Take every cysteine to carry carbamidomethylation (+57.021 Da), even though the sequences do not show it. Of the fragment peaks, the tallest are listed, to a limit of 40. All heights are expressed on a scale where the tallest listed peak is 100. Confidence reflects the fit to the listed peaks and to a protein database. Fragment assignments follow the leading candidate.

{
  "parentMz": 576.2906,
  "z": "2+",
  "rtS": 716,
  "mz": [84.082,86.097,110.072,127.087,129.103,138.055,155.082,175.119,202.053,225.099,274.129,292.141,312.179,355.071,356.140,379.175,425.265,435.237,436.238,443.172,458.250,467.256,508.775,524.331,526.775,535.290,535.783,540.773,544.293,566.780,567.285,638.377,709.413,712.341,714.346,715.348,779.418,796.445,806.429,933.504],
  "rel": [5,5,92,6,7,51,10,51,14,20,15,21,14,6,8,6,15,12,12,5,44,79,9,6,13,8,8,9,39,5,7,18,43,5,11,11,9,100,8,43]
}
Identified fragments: 86.097: immonium L/I, 110.072: immonium H, 155.082: b2-CH4SO, 175.119: y1, 225.099: int. HS, 292.141: b3-CH4SO, 312.179: y2, 356.140: b3, 379.175: b4-CH4SO, 425.265: y3, 443.172: b4, 458.250: y8-H2O++, 467.256: y8++, 508.775: y9-CH4SO++, 524.331: y4, 540.773: y9++, 544.293: precursor-CH4SO++, 567.285: precursor-H2O++, 638.377: y5, 709.413: y6, 779.418: y7-NH3, 796.445: y7, 933.504: y8
Proposed sequence: AM[+15.9949]HSANVLHR
How sure: 99%
Matched intensity: 77%; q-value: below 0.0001

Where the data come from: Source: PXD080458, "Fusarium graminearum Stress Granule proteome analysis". The sample material stems from Fusarium graminearum. Recorded for this sample: extract: stress granule-enriched fraction. Digestion enzyme: trypsin. MS instrument: Q Exactive.